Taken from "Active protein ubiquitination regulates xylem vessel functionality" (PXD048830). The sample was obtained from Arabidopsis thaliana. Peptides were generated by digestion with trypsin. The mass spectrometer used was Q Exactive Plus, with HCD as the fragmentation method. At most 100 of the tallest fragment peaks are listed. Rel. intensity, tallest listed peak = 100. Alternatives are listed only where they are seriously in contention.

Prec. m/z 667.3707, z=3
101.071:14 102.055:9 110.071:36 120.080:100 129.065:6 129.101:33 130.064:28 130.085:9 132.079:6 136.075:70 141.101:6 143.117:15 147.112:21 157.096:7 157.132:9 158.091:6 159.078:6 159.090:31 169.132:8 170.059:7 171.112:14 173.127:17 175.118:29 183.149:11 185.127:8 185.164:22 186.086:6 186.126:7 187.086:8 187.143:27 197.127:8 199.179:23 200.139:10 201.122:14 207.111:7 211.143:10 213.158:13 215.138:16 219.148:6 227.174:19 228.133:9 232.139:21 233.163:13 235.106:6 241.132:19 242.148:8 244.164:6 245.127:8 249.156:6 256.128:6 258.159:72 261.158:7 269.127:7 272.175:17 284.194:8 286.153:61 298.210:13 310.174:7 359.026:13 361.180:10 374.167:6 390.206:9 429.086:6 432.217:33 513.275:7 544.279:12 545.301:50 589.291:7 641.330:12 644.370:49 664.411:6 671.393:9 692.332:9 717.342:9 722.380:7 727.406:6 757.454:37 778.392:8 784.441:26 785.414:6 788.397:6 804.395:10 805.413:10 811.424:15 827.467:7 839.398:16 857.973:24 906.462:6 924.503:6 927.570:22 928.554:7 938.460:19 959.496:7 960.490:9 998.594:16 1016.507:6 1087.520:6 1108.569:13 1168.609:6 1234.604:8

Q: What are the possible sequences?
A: {"WVFPETK(+114.04)AGIIVLAEGR": "very strong, 99%"}

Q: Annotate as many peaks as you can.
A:
| m/z | ion |
|---|---|
| 102.055 | Imm-E |
| 120.080 | Imm-F |
| 158.091 | y1-17 |
| 159.090 | Imm-W |
| 175.118 | y1 |
| 232.139 | y2 |
| 242.148 | AGI internal |
| 258.159 | a2 |
| 284.194 | GII internal |
| 286.153 | b2 |
| 361.180 | y3 |
| 374.167 | FPE internal |
| 432.217 | y4 |
| 545.301 | y5 |
| 644.370 | y6 |
| 671.393 | y12^2 |
| 727.406 | y13-17^2 |
| 757.454 | y7 |
| 784.441 | y14^2 |
| 857.973 | y15^2 |
| 998.594 | y10 |